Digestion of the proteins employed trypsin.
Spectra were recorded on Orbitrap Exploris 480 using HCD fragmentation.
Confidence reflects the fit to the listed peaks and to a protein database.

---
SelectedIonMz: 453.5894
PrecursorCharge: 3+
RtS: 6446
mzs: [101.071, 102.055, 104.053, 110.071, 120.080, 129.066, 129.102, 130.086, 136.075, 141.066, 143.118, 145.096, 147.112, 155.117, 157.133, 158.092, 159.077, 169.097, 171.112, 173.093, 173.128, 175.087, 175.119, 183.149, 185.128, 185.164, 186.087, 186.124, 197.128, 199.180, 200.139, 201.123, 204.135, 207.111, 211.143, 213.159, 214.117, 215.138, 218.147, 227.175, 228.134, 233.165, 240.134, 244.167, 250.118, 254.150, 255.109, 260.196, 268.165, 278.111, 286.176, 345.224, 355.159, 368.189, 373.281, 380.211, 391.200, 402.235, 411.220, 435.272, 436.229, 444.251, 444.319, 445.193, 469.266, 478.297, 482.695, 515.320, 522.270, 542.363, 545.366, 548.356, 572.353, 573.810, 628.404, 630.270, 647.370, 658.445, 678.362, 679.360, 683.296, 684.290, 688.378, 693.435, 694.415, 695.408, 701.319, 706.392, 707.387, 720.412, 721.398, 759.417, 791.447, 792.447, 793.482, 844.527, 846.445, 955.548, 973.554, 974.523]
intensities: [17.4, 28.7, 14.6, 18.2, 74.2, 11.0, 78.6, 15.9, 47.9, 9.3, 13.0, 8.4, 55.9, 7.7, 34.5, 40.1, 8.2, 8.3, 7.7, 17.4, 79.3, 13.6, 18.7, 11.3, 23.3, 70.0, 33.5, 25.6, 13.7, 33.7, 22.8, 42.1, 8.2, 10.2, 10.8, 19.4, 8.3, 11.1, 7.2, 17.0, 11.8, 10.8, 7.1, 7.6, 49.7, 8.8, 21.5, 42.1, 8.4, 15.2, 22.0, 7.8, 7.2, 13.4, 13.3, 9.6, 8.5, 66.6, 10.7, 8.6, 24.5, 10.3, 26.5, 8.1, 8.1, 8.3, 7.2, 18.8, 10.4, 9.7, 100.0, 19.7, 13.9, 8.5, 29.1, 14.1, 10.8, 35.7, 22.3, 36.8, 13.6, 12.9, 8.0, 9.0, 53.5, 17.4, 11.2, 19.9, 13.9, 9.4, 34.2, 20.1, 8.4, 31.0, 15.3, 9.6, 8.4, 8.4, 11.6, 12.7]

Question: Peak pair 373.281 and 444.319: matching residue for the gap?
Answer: Delta = 71.038; match: alanine (A) (residue mass 71.037).

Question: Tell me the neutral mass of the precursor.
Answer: Evaluating 3 × (m/z − 1.00728) gives 1357.746 Da.

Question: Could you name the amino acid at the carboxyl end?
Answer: The residue is lysine (K).

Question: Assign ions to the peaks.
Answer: y1 +K = 147.112; y2 +L = 260.196; y3 +I = 373.281; y4 +A = 444.319; y5 +T = 545.366; y6 +L = 658.445; y8 +DA = 844.527; y9 +E = 973.554; b2 +NA = 186.087; b6 = 630.270; b7 +A = 701.319; y1-H2O = 129.102; y1-NH3 = 130.086; y9-H2O = 955.548; b3-H2O = 255.109; b4-H2O = 368.189; b7-H2O = 683.296; b7-NH3 = 684.290; a2 = 158.092; internal-ALT-H2O = 268.165; internal-ALT = 286.176; internal-SIED = 445.193; imm(E) = 102.055

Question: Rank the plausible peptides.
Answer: NASIEDALTAILK - 99%

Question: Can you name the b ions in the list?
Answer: b2, b6 and b7.

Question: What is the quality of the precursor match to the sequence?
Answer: The error is +0.8 ppm, given a calculated m/z of 453.5890.